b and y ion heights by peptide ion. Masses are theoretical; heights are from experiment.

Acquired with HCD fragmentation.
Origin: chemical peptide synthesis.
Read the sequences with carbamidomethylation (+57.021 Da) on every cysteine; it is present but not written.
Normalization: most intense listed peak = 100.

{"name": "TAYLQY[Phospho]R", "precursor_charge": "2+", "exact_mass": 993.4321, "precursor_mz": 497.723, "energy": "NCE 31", "Mz": [173.092,175.119,330.149,336.155,411.681,418.149,546.207,659.291,822.355,893.392], "rel": [38,9,5,15,9,18,70,92,100,11], "ann": ["b(2)","y(1)","y(4)^2","b(3)","y(5)^2","y(2)","y(3)","y(4)","y(5)","y(6)"]}

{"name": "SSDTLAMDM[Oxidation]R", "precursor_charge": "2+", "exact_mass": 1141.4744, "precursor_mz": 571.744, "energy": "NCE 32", "Mz": [175.071,175.119,290.098,322.154,376.675,391.146,437.181,504.230,568.222,575.267,639.259,752.343,853.391,968.418], "rel": [20,8,15,36,1,28,13,21,39,62,100,42,16,15], "ann": ["b(2)","y(1)","b(3)","y(2)","y(6)^2","b(4)","y(3)","b(5)","y(4)","b(6)","y(5)","y(6)","y(7)","y(8)"]}

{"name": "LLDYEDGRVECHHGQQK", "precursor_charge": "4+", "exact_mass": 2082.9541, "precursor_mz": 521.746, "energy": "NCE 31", "Mz": [147.113,227.175,275.171,299.159,342.202,367.688,445.883,447.704,460.251,527.239,581.594,597.310,619.936,646.623,657.631,668.320,725.834,734.369,790.355,871.887,894.400,929.400], "rel": [11,16,2,9,3,2,11,6,15,5,32,15,100,1,25,20,20,3,36,18,2,13], "ann": ["y(1)","b(2)","y(2)","y(5)^2","b(3)","y(6)^2","y(11)^3","y(7)^2","y(4)","y(13)^3","y(14)^3","y(5)","y(15)^3","b(16)^3","y(16)^3","y(11)^2","y(12)^2","y(6)","y(13)^2","y(14)^2","y(7)","y(15)^2"]}

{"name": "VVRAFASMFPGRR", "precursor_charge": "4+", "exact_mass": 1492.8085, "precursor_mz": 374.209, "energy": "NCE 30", "Mz": [175.119,243.151,316.685,355.245,382.205,388.242,425.721,426.282,432.565,461.240,465.587,485.294,534.774,570.293,573.351,632.363,644.388,731.420,763.403], "rel": [21,27,20,6,13,3,41,7,23,27,100,25,4,11,13,14,5,2,11], "ann": ["y(1)","y(4)^2","y(5)^2","b(3)","y(6)^2","y(3)","y(7)^2","b(4)","y(11)^3","y(8)^2","y(12)^3","y(4)","y(9)^2","y(10)^2","b(5)","y(5)","b(6)","b(7)","y(6)"]}

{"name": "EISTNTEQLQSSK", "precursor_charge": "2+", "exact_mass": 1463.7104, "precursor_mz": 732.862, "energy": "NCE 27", "Mz": [147.113,234.145,243.134,321.177,330.166,431.214,449.235,517.759,545.257,562.320,568.283,611.799,646.304,668.341,690.378,775.347,819.421,903.405,920.468,1016.490,1034.511,1135.559,1144.548,1222.591,1231.580], "rel": [9,19,49,70,11,7,37,9,4,35,12,29,4,3,36,3,46,7,56,11,57,33,2,100,1], "ann": ["y(1)","y(2)","b(2)","y(3)","b(3)","b(4)","y(4)","y(9)^2","b(5)","y(5)","y(10)^2","y(11)^2","b(6)","y(12)^2","y(6)","b(7)","y(7)","b(8)","y(8)","b(9)","y(9)","y(10)","b(10)","y(11)","b(11)"]}

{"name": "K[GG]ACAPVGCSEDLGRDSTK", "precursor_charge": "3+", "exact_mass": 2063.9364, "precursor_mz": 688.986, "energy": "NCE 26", "Mz": [147.113,248.160,314.182,335.193,388.717,446.230,474.213,545.250,554.267,634.283,662.794,712.328,741.371,760.854,776.426,796.373,798.393,808.369,865.883,876.388,891.453,911.907,958.423,959.923,1020.496,1107.528,1289.525,1324.580], "rel": [3,1,20,6,8,3,10,15,2,2,10,3,4,55,3,30,3,1,7,100,4,26,2,5,2,3,5,2], "ann": ["y(1)","y(2)","b(2)","y(3)","y(7)^2","y(8)^2","b(3)","b(4)","y(10)^2","y(11)^2","y(12)^2","y(13)^2","b(6)","y(14)^2","y(7)","y(15)^2","b(7)","b(14)^2","b(15)^2","y(16)^2","y(8)","y(17)^2","b(8)","b(17)^2","y(9)","y(10)","b(11)","y(12)"]}

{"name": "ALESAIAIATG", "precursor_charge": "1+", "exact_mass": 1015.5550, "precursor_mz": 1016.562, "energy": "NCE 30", "Mz": [177.087,185.128,248.124,314.171,401.203,472.240,585.324,656.361,769.445,840.483], "rel": [3,23,4,19,25,89,55,100,18,7], "ann": ["y(2)","b(2)","y(3)","b(3)","b(4)","b(5)","b(6)","b(7)","b(8)","b(9)"]}

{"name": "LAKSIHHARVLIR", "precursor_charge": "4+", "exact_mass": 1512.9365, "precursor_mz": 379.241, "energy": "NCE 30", "Mz": [175.119,185.128,288.203,288.856,334.542,364.250,372.237,400.255,401.247,432.780,443.946,467.625,500.355,501.309,557.851,601.367,665.415], "rel": [10,3,1,8,7,9,1,1,7,30,19,18,2,27,17,100,3], "ann": ["y(1)","b(2)","y(2)","y(7)^3","y(8)^3","y(6)^2","y(9)^3","b(4)","y(10)^3","y(7)^2","y(11)^3","y(12)^3","y(4)","y(8)^2","y(9)^2","y(10)^2","y(11)^2"]}

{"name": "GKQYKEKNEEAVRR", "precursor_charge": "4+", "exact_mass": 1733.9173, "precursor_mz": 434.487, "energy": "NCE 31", "Mz": [175.119,186.124,251.166,314.182,315.688,334.521,367.695,380.209,420.234,431.743,437.230,468.909,474.588,477.246,501.278,517.274,520.943,565.799,617.807,629.847,711.378], "rel": [31,46,27,19,35,8,8,15,85,8,77,8,85,8,81,73,8,100,8,69,19], "ann": ["y(1)","b(2)","y(4)^2","b(3)","y(5)^2","y(8)^3","b(6)^2","y(6)^2","y(10)^3","b(7)^2","y(7)^2","b(12)^3","y(11)^3","b(4)","y(8)^2","y(12)^3","b(13)^3","y(9)^2","b(10)^2","y(10)^2","y(11)^2"]}

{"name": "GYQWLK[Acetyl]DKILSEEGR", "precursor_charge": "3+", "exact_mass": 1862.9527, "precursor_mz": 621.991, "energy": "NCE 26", "Mz": [221.092,232.140,345.674,349.151,361.183,490.226,531.274,577.258,587.816,608.830,665.372,690.342,758.412,803.426,822.441,1061.542,1174.625], "rel": [7,9,8,22,10,25,8,100,8,22,42,90,93,20,31,29,22], "ann": ["b(2)","y(2)","y(6)^2","b(3)","y(3)","y(4)","b(8)^2","y(5)","b(9)^2","y(10)^2","y(11)^2","y(6)","y(12)^2","y(7)","y(13)^2","b(8)","b(9)"]}

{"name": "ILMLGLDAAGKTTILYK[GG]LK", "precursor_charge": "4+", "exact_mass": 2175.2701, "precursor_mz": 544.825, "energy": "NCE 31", "Mz": [147.113,227.175,260.197,333.203,358.216,389.745,471.300,502.335,528.321,542.315,569.333,592.839,611.382,639.893,641.405,643.363,665.398,675.411,710.930,756.432,768.443,778.482,824.985,827.470,853.496,891.566,898.507,910.038,975.558,992.614,1093.662,1184.671,1278.778,1285.718], "rel": [13,62,19,9,22,13,7,45,16,1,1,3,5,17,6,8,100,28,30,10,51,49,12,4,81,7,2,35,5,7,13,2,2,6], "ann": ["y(1)","b(2)","y(2)","y(4)^2","b(3)","y(5)^2","b(4)","y(3)","b(5)","b(11)^2","y(15)^3","b(12)^2","y(9)^2","y(10)^2","b(6)","b(13)^2","y(4)","y(11)^2","y(12)^2","b(7)","y(13)^2","y(5)","y(14)^2","b(8)","y(15)^2","y(6)","b(9)","y(16)^2","y(17)^2","y(7)","y(8)","b(12)","y(10)","b(13)"]}